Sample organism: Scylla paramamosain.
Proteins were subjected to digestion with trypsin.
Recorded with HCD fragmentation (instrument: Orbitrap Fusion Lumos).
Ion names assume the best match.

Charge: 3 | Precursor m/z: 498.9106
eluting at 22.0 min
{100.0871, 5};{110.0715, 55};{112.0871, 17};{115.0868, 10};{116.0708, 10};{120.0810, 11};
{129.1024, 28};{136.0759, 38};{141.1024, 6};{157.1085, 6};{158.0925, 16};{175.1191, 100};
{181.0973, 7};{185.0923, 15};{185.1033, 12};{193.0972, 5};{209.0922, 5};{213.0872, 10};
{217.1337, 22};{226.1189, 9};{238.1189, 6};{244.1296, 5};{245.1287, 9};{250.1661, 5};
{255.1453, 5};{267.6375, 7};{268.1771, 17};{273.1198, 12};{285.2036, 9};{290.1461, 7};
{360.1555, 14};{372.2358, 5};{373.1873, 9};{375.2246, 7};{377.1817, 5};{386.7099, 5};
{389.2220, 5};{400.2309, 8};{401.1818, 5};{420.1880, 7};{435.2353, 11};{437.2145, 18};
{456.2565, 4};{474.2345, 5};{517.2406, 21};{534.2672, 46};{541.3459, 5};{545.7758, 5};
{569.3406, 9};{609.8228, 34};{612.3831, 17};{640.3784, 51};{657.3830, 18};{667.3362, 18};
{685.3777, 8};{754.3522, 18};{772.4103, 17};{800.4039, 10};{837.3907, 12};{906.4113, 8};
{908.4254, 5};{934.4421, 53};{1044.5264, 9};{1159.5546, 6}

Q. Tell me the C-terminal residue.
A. Arginine, symbol R.

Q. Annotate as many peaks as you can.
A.
- 175.12: y1+
- 934.44: y8-CH4SO+
- 534.27: y4+
- 136.08: Y immonium
- 517.24: y4-NH3+
- 437.21: y3+
- 754.35: y6+
- 112.09: R-NH3 immonium
- 158.09: y1-NH3+
- 185.09: a2+
- 360.16: internal PFD
- 837.39: y7-CH4SO+
- 273.12: y2-NH3+
- 120.08: F immonium
- 213.09: b2+
- 400.23: internal DKR
- 420.19: y3-NH3+
- 267.64: y4++
- 290.15: y2+
- 157.11: y1-H2O+

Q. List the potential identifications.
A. PDKRPM[Oxidation]GYPFDR
Confidence in the match: 0.85
Other possibilities: PDKRP[Oxidation]MGYPFDR [0.10]
The peaks do not settle the modification site.

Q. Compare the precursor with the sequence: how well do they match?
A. Calculated m/z: 498.9101; error: +1.0 ppm.

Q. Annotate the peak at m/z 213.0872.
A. Peak at m/z 213.0872, assigned b2+: the first 2 residues (PD), charge 1+.

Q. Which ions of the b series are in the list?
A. b2.

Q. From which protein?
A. Hemocyanin subunit 3 (A0A0U1ZX76), residues 634 to 645; the same sequence is also encoded elsewhere (other genes: 1).